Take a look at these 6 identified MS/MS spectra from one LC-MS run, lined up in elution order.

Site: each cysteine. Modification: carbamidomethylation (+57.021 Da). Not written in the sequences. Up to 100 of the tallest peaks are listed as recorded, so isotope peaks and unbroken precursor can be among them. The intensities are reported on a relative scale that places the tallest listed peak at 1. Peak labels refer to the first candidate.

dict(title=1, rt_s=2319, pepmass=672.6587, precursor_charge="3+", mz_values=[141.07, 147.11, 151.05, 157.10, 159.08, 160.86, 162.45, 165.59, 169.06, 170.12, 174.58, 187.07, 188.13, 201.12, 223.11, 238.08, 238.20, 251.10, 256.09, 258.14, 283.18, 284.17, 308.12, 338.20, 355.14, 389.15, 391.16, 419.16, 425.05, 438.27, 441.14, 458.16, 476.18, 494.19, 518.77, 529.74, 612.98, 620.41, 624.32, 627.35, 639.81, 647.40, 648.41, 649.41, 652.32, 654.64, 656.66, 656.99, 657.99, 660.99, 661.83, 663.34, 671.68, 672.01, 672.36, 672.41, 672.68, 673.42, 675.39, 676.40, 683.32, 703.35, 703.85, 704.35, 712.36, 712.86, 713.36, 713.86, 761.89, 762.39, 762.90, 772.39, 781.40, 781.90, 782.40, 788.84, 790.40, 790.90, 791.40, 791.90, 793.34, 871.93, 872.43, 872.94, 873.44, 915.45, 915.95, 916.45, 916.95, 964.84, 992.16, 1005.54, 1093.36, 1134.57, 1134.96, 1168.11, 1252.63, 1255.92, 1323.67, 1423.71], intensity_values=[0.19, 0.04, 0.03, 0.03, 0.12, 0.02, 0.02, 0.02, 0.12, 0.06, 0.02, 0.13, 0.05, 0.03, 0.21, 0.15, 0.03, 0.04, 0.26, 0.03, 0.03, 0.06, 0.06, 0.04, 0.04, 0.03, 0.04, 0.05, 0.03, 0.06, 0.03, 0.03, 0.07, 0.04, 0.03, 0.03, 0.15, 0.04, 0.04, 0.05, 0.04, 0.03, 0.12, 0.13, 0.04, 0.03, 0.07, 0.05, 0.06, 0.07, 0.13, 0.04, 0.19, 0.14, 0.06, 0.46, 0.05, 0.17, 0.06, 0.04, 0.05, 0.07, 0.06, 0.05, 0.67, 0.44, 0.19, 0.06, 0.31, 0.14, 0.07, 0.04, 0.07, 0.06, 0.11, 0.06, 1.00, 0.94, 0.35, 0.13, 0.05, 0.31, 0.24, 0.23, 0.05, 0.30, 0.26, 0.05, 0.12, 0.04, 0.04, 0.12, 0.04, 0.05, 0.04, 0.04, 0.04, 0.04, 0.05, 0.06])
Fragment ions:
147.11	y1
284.17	y2
627.35	y5
1005.54	y8
1134.57	y9
661.83	y11(2+)
1423.71	y12
712.36	y12(2+)
761.89	y13(2+)
790.40	y14(2+)
871.93	y15(2+)
915.45	y16(2+)
187.07	b2
494.19	b5
703.35	y12-18(2+)
781.40	y14-18(2+)
169.06	b2-18
256.09	b3-18
419.16	b4-18
476.18	b5-18
159.08	a2
157.10	internal-GV
201.12	internal-VT
223.11	internal-SY-28
251.10	internal-SY
258.14	internal-KE
308.12	internal-SYG
703.85	y12-18(2+) M+1
704.35	y12-18(2+) M+2
712.86	y12(2+) M+1
713.36	y12(2+) M+2
713.86	y12(2+) M+3
762.39	y13(2+) M+1
762.90	y13(2+) M+2
781.90	y14-18(2+) M+1
790.90	y14(2+) M+1
791.40	y14(2+) M+2
791.90	y14(2+) M+3
872.43	y15(2+) M+1
872.94	y15(2+) M+2
873.44	y15(2+) M+3
915.95	y16(2+) M+1
916.45	y16(2+) M+2
Proposed sequence: [Acetyl]-GSSYGVTSTESYKETLHK, 99%

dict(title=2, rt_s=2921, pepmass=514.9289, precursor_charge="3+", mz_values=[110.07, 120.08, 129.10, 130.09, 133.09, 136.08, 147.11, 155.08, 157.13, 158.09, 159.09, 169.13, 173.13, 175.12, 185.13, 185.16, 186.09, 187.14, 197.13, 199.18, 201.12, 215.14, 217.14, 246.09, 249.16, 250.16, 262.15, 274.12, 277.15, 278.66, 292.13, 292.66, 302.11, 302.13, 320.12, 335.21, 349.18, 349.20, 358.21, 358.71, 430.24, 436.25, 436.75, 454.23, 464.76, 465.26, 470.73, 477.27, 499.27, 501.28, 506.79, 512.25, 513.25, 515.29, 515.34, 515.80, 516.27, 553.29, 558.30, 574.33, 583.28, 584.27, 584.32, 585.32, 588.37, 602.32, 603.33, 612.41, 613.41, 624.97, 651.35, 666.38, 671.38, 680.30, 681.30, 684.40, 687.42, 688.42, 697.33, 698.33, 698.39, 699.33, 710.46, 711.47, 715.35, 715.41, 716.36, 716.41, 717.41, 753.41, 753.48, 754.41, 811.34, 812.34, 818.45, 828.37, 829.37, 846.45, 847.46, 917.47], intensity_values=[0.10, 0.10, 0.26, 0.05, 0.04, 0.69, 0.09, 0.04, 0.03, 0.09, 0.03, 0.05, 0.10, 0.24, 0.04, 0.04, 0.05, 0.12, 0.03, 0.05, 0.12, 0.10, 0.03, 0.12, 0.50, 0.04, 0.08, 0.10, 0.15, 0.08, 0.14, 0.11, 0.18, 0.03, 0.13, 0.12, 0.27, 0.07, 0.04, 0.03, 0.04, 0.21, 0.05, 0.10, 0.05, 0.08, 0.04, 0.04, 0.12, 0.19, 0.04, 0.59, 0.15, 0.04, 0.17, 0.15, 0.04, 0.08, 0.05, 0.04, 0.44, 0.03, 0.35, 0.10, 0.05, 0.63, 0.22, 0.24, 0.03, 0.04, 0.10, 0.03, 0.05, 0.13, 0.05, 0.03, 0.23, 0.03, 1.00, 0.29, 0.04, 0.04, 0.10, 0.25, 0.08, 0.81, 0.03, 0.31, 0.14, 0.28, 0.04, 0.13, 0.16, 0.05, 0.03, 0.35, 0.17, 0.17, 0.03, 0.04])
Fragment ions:
175.12	y1
262.15	y2
349.18	y3
512.25	y4
583.28	y5
697.33	y6
828.37	y7
430.24	b4
501.28	b5
602.32	b6
715.41	b7
358.21	b7(2+)
846.45	b8
158.09	y1-17
680.30	y6-17
811.34	y7-17
584.27	y11-17(2+)
584.32	b6-18
292.66	b6-18(2+)
349.20	b7-18(2+)
574.33	a6
687.42	a7
818.45	a8
186.09	internal-NA
187.14	internal-TL-28
197.13	internal-TL-18
215.14	internal-TL
246.09	internal-MN
136.08	Imm-Y
358.71	b7(2+) M+1
513.25	y4 M+1
585.32	b6-18 M+1
603.33	b6 M+1
681.30	y6-17 M+1
688.42	a7 M+1
698.33	y6 M+1
699.33	y6 M+2
716.41	b7 M+1
717.41	b7 M+2
812.34	y7-17 M+1
829.37	y7 M+1
847.46	b8 M+1
Proposed sequence: RTTAATLMNAYSSR, 99%

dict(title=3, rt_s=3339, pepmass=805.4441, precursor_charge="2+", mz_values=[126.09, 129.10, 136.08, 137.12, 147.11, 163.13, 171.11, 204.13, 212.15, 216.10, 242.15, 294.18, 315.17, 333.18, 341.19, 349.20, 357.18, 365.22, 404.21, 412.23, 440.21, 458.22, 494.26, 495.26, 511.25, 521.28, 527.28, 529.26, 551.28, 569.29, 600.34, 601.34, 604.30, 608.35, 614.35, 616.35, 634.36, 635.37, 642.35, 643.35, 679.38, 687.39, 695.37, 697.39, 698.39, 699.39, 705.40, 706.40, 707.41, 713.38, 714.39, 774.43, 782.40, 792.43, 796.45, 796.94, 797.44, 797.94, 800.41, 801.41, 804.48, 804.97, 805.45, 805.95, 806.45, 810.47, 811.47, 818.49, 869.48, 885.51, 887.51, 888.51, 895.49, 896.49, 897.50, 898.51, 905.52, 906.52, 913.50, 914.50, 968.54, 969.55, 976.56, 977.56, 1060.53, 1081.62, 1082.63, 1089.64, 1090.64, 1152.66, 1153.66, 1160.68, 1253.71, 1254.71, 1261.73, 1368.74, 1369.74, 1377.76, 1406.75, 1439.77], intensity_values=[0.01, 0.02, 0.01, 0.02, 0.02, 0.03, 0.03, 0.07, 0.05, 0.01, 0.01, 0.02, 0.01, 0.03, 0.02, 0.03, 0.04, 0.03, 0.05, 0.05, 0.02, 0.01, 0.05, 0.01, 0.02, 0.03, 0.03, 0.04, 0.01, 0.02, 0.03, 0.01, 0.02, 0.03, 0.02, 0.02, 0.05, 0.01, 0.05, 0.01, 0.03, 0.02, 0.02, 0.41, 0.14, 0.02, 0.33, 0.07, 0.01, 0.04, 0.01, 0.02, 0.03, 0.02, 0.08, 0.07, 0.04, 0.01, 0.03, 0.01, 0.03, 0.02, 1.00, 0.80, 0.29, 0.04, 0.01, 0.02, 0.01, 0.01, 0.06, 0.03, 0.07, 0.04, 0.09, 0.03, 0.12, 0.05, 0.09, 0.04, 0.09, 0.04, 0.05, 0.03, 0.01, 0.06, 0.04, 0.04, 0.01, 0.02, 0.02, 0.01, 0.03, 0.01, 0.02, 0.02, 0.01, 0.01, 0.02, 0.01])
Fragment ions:
147.11	y1
204.13	y2
333.18	y3
404.21	y4
600.34	y6
697.39	y7
810.47	y8
897.50	y9
968.54	y10
1081.62	y11
1152.66	y12
1253.71	y13
1368.74	y14
1439.77	y15
171.11	b1
242.15	b2
357.18	b3
458.22	b4
529.26	b5
642.35	b6
713.38	b7
800.41	b8
913.50	b9
1406.75	b14
129.10	y1-18
315.17	y3-18
679.38	y7-18
440.21	b4-18
511.25	b5-18
695.37	b7-18
782.40	b8-18
895.49	b9-18
614.35	a6
885.51	a9
294.18	internal-PPV
365.22	internal-PPVA
494.26	internal-PPVAE
551.28	internal-PPVAEG
495.26	internal-PPVAE M+1
601.34	y6 M+1
643.35	b6 M+1
698.39	y7 M+1
699.39	y7 M+2
714.39	b7 M+1
801.41	b8 M+1
811.47	y8 M+1
896.49	b9-18 M+1
898.51	y9 M+1
914.50	b9 M+1
969.55	y10 M+1
1082.63	y11 M+1
1153.66	y12 M+1
1254.71	y13 M+1
1369.74	y14 M+1
Proposed sequence: [Acetyl]-KADTALASIPPVAEGK, 99%

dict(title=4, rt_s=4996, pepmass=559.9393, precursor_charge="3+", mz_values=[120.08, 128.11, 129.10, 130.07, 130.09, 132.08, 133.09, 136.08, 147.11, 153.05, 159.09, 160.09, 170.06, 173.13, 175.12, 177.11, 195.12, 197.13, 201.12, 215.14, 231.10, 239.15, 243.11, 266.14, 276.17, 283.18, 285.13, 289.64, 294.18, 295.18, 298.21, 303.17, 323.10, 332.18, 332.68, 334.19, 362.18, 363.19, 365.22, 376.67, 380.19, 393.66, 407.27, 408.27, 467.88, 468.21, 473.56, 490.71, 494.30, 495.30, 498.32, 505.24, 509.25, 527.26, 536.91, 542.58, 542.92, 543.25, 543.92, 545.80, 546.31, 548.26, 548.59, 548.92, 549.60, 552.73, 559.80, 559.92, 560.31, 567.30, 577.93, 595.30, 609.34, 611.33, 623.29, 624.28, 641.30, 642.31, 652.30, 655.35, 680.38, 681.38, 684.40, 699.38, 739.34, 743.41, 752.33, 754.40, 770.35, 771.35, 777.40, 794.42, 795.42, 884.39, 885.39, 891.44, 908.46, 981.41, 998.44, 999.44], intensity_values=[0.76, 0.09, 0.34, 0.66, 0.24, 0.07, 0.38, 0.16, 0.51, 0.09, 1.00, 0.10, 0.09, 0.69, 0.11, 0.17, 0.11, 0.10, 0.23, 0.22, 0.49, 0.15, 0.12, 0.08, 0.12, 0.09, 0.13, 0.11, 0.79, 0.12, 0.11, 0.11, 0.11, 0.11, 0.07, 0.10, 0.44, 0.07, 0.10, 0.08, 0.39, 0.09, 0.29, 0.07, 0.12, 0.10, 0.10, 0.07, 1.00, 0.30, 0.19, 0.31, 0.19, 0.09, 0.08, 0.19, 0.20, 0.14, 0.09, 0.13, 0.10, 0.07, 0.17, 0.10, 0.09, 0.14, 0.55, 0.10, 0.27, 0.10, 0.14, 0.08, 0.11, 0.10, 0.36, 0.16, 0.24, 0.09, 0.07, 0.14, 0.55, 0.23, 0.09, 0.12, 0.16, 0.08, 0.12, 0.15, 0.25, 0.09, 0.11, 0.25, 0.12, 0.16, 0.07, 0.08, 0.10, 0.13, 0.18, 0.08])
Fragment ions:
147.11	y1
294.18	y2
407.27	y3
494.30	y4
680.38	y5
794.42	y6
908.46	y7
380.19	b3
527.26	b4
641.30	b5
770.35	b6
884.39	b7
998.44	b8
129.10	y1-18
130.09	y1-17
276.17	y2-18
332.18	y5-17(2+)
777.40	y6-17
891.44	y7-17
362.18	b3-18
509.25	b4-18
623.29	b5-18
624.28	b5-17
752.33	b6-18
376.67	b6-18(2+)
981.41	b8-17
490.71	b8-18(2+)
215.14	a2
173.13	internal-SL-28
201.12	internal-SL
285.13	internal-HF
120.08	Imm-F
159.09	Imm-W
160.09	Imm-W M+1
295.18	y2 M+1
332.68	y5-17(2+) M+1
363.19	b3-18 M+1
408.27	y3 M+1
495.30	y4 M+1
642.31	b5 M+1
681.38	y5 M+1
771.35	b6 M+1
795.42	y6 M+1
885.39	b7 M+1
999.44	b8 M+1
Proposed sequence: ELHFNENNWSLFK, 99%

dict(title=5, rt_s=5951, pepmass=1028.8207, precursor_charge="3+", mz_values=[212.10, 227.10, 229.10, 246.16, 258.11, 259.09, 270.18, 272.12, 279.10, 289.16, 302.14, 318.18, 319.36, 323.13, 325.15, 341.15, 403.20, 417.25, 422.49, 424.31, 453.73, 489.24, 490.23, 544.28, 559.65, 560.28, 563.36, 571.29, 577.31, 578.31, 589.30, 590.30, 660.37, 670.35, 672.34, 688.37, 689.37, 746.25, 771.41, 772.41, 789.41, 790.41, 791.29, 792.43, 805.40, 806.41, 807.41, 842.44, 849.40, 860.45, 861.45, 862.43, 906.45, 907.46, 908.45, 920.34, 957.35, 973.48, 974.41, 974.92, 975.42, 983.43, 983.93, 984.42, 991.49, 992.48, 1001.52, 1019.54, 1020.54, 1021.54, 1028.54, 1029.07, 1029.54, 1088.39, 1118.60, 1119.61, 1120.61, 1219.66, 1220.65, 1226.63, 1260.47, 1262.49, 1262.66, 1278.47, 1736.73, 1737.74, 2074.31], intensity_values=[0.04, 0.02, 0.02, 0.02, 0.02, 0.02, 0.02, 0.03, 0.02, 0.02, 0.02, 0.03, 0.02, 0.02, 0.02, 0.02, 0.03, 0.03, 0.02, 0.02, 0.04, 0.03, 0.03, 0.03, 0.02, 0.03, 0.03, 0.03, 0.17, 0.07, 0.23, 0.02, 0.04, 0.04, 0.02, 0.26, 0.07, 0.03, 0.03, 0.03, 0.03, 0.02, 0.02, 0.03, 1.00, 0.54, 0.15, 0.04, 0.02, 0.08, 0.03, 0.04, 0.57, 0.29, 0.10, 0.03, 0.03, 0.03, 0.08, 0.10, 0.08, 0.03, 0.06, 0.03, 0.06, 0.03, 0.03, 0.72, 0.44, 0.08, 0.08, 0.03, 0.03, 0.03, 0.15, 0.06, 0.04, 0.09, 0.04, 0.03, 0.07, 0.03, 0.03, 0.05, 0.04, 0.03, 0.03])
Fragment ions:
246.16	y2
577.31	y5
289.16	y5(2+)
805.40	y7
403.20	y7(2+)
906.45	y8
453.73	y8(2+)
1019.54	y9
1118.60	y10
1219.66	y11
272.12	b3
589.30	b6
688.37	b7
789.41	b8
860.45	b9
991.49	b10
1736.73	b16
560.28	y5-17
1001.52	y9-18
571.29	b6-18
670.35	b7-18
771.41	b8-18
842.44	b9-18
973.48	b10-18
660.37	a7
229.10	internal-PM
258.11	internal-EQ
259.09	internal-EE
270.18	internal-GLV
318.18	internal-FGL
417.25	internal-FGLV
578.31	y5 M+1
590.30	b6 M+1
689.37	b7 M+1
772.41	b8-18 M+1
790.41	b8 M+1
806.41	y7 M+1
807.41	y7 M+2
861.45	b9 M+1
907.46	y8 M+1
908.45	y8 M+2
1020.54	y9 M+1
1021.54	y9 M+2
1119.61	y10 M+1
1120.61	y10 M+2
1220.65	y11 M+1
1737.74	b16 M+1
Proposed sequence: VGDFGLVTAMDQDEEEQTVLTPMPAYAR selected as M+1, 90%

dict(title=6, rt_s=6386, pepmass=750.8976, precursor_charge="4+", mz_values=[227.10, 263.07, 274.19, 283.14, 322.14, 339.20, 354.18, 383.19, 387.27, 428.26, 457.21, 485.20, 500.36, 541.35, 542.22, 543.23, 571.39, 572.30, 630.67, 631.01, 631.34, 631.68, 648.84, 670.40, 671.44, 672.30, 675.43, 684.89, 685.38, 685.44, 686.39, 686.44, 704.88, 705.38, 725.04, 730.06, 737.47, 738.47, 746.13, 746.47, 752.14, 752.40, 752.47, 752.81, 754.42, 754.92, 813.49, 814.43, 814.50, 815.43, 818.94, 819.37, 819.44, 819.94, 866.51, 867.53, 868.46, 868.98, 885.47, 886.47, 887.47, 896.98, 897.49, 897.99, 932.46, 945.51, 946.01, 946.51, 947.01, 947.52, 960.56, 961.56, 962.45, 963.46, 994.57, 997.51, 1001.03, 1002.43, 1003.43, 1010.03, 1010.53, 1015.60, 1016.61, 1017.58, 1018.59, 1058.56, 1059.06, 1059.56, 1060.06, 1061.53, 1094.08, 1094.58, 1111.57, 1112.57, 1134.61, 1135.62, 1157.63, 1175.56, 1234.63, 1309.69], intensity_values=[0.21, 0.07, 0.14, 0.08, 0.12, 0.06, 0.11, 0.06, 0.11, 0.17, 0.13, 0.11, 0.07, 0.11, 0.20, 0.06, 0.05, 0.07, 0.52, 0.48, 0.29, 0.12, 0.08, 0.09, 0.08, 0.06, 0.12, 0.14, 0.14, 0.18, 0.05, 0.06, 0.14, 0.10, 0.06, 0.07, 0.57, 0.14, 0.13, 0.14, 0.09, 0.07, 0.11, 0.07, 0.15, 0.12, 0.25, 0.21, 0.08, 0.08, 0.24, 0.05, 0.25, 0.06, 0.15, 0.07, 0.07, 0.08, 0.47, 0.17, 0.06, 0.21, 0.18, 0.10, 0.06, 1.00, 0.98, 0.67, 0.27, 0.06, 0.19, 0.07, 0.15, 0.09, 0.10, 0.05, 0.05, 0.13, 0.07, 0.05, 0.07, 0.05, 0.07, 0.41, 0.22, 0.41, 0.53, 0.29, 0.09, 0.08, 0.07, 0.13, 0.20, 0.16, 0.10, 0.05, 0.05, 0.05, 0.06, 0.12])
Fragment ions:
670.40	y5
704.88	y11(2+)
754.42	y12(2+)
818.94	y13(2+)
896.98	y15(2+)
945.51	y16(2+)
630.67	y16(3+)
1010.03	y17(2+)
1058.56	y18(2+)
1094.08	y19(2+)
572.30	b5
685.38	b6
814.43	b7
885.47	b8
1111.57	b10
1001.03	y17-18(2+)
383.19	internal-EPGV
631.01	y16(3+) M+1
631.34	y16(3+) M+2
631.68	y16(3+) M+3
686.39	b6 M+1
705.38	y11(2+) M+1
754.92	y12(2+) M+1
815.43	b7 M+1
819.44	y13(2+) M+1
819.94	y13(2+) M+2
886.47	b8 M+1
887.47	b8 M+2
897.49	y15(2+) M+1
897.99	y15(2+) M+2
946.01	y16(2+) M+1
946.51	y16(2+) M+2
947.01	y16(2+) M+3
1010.53	y17(2+) M+1
1059.06	y18(2+) M+1
1059.56	y18(2+) M+2
1060.06	y18(2+) M+3
1094.58	y19(2+) M+1
1112.57	b10 M+1
Proposed sequence: KTEVNLEAPEPGVEVIFYLSDREPLR, 99%

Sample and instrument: The analysed material came from Homo sapiens. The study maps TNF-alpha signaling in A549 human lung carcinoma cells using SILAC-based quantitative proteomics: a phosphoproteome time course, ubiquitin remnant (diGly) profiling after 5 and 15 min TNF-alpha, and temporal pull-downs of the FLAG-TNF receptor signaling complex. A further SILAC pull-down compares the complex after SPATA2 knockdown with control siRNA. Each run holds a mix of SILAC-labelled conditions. Cleaved with trypsin. Which fragmentation method? HCD.